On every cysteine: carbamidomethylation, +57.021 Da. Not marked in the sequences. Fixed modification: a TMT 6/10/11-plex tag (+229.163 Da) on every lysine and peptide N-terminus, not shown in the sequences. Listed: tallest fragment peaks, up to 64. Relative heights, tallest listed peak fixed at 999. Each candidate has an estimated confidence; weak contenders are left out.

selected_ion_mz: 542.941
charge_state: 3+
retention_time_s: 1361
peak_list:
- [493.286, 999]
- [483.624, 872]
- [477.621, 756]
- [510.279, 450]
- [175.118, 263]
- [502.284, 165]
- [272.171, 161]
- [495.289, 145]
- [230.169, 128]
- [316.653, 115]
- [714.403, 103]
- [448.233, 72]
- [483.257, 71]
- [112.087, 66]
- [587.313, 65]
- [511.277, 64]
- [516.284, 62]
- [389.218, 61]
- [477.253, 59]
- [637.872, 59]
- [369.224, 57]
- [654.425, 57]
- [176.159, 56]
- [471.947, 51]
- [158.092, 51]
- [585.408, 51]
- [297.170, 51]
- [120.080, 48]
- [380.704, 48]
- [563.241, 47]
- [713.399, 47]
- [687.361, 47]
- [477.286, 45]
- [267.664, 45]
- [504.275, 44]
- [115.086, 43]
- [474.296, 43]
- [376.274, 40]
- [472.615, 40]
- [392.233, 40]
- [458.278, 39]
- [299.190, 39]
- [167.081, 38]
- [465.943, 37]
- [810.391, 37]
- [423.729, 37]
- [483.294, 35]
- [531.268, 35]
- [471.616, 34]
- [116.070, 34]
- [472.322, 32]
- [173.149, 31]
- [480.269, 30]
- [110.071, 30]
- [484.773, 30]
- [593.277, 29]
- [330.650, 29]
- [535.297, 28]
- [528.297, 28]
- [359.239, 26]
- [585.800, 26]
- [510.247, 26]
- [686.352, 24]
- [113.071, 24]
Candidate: NAS(+79.97)HRS(+79.97)LILAR
Confidence: 99%
Intensity explained: 20%
Cleavages seen: 4 of 10
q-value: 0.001
From protein: CDK5 and ABL1 enzyme substrate 1 (cables1, A7YX81)
Taxon: Danio rerio
Precursor neutral mass: 1625.801 Da
Residues the ladder does not order: N1-S6, L9-A10
Marked peaks:
110.071,immonium H
112.087,immonium R-NH3
158.092,y1-NH3+
175.118,y1+
230.169,cleaved tag
359.239,y3+
389.218,b5-H3PO4++
472.322,y4+
474.296,y8-H3PO4++
510.279,parent-H3PO4+++
585.408,y5+
585.800,b8-H3PO4++
654.425,y6-H3PO4+

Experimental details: The origin of the sample is Danio rerio. Cleavage enzyme: trypsin. Setup: Q Exactive Plus, HCD.